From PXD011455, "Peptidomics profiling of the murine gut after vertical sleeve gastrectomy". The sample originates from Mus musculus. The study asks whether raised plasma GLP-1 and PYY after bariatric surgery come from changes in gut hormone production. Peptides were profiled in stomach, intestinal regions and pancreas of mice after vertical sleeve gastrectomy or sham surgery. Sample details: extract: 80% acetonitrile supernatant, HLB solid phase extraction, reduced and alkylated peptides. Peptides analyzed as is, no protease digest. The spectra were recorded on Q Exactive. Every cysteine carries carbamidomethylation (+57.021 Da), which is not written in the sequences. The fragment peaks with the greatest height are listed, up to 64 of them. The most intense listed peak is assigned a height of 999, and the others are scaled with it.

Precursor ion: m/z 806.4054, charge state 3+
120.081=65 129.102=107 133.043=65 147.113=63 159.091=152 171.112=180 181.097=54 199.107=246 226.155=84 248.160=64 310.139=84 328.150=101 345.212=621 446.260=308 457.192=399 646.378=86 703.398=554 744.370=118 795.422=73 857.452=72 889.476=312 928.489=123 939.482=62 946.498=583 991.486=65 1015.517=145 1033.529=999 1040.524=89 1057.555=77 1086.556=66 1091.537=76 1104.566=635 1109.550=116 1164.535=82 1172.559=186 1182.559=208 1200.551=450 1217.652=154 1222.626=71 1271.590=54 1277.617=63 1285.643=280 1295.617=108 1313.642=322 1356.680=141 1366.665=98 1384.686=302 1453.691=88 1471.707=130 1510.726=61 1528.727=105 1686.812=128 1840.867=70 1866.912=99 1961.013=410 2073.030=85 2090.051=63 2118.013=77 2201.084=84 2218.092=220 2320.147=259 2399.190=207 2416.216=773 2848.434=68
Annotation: y1 (147.113); y2 (248.160); y3 (345.212); y4 (446.260); y6 (646.378); y7 (703.398); y8 (889.476); y9 (946.498); y10 (1033.529); y11 (1104.566); y12 (1217.652); y19 (1961.013); y20 (2090.051); y22 (2320.147); b2 (199.107); b3 (328.150); b4 (457.192); b7 (795.422); b9 (939.482); b10 (1040.524); b11 (1200.551); b12 (1313.642); b13 (1384.686); b14 (1471.707); b15 (1528.727); y1-H2O (129.102); y9-H2O (928.489); y10-H2O (1015.517); y11-H2O (1086.556); y21-H2O (2201.084); b2-H2O (181.097); b3-H2O (310.139); b12-H2O (1295.617); b13-H2O (1366.665); b14-H2O (1453.691); b15-H2O (1510.726); a2 (171.112); a11 (1172.559); a12 (1285.643); a13 (1356.680); int(PK) (226.155); immonium C(cam) (133.043); immonium W (159.091)
Peptide call: PTEEPKLGSTCLASGWGSITPTK (high)
Mods: only the fixed ones
Chemical formula: C105H169N27O36S
Precursor error: -0.0 ppm
Backbone bonds with an ion: 18 of 22
Measured neutral mass: 2416.194 Da
Stretches of unproven order: P5-L7, G8-S9, S18-I19